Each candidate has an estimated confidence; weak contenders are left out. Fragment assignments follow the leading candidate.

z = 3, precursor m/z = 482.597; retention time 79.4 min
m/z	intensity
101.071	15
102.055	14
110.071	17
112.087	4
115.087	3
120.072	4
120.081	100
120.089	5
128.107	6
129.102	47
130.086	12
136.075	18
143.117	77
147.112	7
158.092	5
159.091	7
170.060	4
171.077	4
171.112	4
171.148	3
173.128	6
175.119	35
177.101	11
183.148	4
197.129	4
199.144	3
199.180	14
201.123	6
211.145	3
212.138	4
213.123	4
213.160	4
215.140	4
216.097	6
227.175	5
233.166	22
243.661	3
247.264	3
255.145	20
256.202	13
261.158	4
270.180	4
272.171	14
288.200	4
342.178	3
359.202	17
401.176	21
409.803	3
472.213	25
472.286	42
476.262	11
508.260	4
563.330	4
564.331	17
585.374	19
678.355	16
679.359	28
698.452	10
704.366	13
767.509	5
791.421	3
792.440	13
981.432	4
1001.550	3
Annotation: 175.119 y1, 272.171 y2, 359.202 y3, 472.286 y4, 585.374 y5, 698.452 y6, 216.097 b2, 401.176 b4, 472.213 b5, 158.092 y1-NH3, 255.145 y2-NH3, 342.178 y3-NH3, 101.071 a1, 173.128 internal LS-CO, 199.180 internal LI-CO, 201.123 internal LS, 227.175 internal LI, 102.055 Imm-E, 112.087 Imm-R-NH3, 120.081 Imm-F
Suggested sequence: (cam)-ASGQAFELILSPR, 75% or none of these, 25%

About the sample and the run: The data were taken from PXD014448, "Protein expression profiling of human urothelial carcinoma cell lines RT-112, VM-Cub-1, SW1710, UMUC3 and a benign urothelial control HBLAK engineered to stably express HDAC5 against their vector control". The origin of the sample is Homo sapiens. The study examines how stable lentiviral overexpression of HDAC5 changes the proteome of four urothelial carcinoma cell lines (RT112, VM-Cub-1, SW1710, UM-UC-3), each compared with its vector-only control. A benign immortalized urothelial cell line (HBLAK) with vector only was included as a non-cancerous reference. Sample conditions: strain: UM-UC-3; material: cultured cells; genotype: empty vector control; health: urothelial carcinoma; medium: DMEM GlutaMAX with 10% fetal calf serum. The digestion used trypsin. The instrument in this experiment was Q Exactive; ions were fragmented by HCD.